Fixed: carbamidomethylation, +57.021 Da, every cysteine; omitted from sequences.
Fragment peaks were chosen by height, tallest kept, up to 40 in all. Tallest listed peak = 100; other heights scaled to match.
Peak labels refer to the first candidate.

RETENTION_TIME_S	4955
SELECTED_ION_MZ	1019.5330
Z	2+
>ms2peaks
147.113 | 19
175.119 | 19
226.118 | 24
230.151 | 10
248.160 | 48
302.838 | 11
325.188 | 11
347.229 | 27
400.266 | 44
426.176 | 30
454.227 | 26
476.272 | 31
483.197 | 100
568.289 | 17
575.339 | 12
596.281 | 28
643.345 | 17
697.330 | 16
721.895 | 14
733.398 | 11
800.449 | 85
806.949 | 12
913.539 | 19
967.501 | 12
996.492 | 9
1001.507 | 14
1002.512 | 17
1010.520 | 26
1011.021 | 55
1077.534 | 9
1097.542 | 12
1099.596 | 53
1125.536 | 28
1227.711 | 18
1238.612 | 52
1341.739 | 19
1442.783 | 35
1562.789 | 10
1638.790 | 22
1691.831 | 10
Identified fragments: 147.113 (y1) | 226.118 (internal PQ) | 230.151 (y2-H2O) | 248.160 (y2) | 325.188 (internal PQV) | 347.229 (y3) | 426.176 (b3) | 454.227 (internal PQVE) | 476.272 (y4) | 483.197 (b4) | 568.289 (a5) | 575.339 (y5) | 596.281 (b5) | 697.330 (b6) | 721.895 (y13++) | 800.449 (y7) | 806.949 (y15++) | 913.539 (y8) | 996.492 (b9) | 1010.520 (parent-H2O++) | 1011.021 (parent-NH3++) | 1097.542 (a10) | 1099.596 (y10) | 1125.536 (b10) | 1238.612 (b11) | 1341.739 (y12) | 1442.783 (y13) | 1562.789 (b14) | 1691.831 (b15)
Candidate peptides:
- [-17.0265]-QWQGITNKGELPQVEVTK [99%]
Modified residues: cyclisation to pyroglutamate on the N-terminus | Error: -0.8 ppm | Backbone bonds with an ion: 13 of 17 | Protein: Rho guanine nucleotide exchange factor 16 (Arhgef16, Q3U5C8) | Position in protein: 625-642 | Protein's organism: Mus musculus | Measured neutral mass: 2037.051 Da | Order not fixed by the main ion series: Q1-Q3, N7-K8, P12-Q13

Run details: Sample species: Mus musculus. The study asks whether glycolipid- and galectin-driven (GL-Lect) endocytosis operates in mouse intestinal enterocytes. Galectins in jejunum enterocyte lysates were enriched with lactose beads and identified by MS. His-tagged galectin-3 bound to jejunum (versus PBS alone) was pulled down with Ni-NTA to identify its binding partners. Digestion: trypsin. Which fragmentation method? HCD.